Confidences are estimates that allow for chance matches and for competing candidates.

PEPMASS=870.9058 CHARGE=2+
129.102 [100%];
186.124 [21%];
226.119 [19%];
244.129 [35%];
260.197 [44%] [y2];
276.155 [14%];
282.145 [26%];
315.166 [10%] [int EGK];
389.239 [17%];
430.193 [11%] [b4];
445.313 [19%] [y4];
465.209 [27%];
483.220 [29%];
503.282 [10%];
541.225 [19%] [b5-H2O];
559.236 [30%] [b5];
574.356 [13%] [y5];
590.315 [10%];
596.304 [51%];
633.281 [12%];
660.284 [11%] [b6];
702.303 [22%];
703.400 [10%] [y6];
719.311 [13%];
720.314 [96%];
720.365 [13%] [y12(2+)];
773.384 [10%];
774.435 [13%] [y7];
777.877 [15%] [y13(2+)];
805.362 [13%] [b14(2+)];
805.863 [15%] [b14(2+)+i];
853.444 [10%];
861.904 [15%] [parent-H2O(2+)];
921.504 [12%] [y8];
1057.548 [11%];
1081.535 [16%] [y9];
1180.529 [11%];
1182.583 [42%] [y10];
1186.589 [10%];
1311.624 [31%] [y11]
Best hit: ADDKETC[Carbamidomethyl]FAEEGKKL (confidence 0.99)
Modified residues: carbamidomethylation on C7 | Mass error: -3.8 ppm | Backbone bonds with an ion: 12 of 14 | Measured neutral mass: 1739.797 Da | Order taken from the database: A1-D2, G12-K13

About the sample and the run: In terms of species, the sample is from Homo sapiens. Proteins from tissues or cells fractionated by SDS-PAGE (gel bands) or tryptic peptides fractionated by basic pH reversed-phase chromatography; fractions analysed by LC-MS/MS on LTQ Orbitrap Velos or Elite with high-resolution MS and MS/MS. Conditions of this sample: clinical group: histologically normal; time: fetal; material: gut; extract: basic reversed-phase peptide fractionation; method: basic reversed-phase fractionation, LTQ Orbitrap Elite; fraction: 08. These are HCD spectra.